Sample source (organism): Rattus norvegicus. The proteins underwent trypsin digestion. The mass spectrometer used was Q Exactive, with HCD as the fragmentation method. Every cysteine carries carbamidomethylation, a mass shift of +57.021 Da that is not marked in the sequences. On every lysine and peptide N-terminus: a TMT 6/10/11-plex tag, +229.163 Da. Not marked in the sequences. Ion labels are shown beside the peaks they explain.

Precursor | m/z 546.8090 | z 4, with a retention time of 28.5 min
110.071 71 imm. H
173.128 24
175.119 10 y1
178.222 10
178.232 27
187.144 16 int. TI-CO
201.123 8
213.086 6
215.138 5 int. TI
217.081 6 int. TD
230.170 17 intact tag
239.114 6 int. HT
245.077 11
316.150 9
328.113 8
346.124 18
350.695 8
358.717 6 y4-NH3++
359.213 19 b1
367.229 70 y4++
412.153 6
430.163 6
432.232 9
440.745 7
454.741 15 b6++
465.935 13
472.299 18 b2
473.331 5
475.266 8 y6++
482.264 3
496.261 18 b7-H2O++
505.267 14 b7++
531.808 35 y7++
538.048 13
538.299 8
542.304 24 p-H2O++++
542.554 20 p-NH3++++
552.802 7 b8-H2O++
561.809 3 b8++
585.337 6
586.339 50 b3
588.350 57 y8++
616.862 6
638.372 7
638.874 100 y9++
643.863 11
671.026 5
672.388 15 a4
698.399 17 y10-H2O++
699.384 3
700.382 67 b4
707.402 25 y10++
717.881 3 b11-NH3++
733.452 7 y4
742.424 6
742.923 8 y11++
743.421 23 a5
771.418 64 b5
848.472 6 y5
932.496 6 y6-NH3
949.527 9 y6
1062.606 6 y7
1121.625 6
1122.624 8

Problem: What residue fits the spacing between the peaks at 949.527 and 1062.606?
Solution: Gap 113.079: leucine or isoleucine (L/I), residue mass 113.084.

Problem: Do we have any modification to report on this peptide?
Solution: Nope.

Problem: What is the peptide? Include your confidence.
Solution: EINNAHTILTDNSKR [very high, 99%]